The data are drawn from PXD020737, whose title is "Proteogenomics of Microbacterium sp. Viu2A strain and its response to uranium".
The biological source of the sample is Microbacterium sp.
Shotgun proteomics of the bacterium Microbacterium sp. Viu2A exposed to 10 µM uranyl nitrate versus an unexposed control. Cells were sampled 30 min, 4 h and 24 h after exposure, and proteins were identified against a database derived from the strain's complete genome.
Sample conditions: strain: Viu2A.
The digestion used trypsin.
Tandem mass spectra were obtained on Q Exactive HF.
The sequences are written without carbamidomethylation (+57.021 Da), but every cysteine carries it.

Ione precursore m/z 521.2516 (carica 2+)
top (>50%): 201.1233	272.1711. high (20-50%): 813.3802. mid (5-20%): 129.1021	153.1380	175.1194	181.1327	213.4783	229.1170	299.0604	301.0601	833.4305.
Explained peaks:
- y1+ +R, 175.1194
- y2+ +P, 272.1711
- y8+, 813.3802
- b2+ +DI, 229.1170
- a2+, 201.1233
Likeliest peptide: DIGTGNPDPR - 90%
Modifications: none; Molecular formula: C42H68N14O17; Theoretical neutral mass: 1040.4887 Da; Error: -0.0 ppm; Backbone bonds with an ion: 3 of 9; Stretches of unproven order: D1-I2, G3-D8